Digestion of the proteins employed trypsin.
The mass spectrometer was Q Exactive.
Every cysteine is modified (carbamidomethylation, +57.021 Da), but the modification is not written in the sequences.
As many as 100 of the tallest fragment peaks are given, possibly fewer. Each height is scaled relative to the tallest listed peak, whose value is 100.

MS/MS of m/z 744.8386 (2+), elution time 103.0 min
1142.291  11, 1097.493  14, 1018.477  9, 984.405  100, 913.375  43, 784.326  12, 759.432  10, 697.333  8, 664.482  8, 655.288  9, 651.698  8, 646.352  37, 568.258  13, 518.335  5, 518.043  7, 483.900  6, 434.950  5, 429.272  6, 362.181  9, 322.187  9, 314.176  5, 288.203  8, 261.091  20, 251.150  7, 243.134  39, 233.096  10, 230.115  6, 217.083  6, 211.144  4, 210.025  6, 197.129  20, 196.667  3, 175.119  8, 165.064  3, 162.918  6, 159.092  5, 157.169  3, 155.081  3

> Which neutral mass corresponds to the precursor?
1487.663 Da, where the mass equals 2 times (m/z − 1.00728).

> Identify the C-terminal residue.
L/I, that is, leucine or isoleucine.

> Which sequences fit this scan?
- HLEGMSEEAIMEL (99%)

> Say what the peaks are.
int. SE = 217.083; int. ME-CO = 233.096; y2-H2O = 243.134; b2 = 251.150; int. ME = 261.091; b3-H2O = 362.181; b5 = 568.258; b6 = 655.288; b7 = 784.326; b8 = 913.375; b9 = 984.405; b10 = 1097.493

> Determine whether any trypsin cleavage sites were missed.
No missed sites.

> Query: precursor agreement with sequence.
m/z (calc) = 744.8391; error = -0.7 ppm.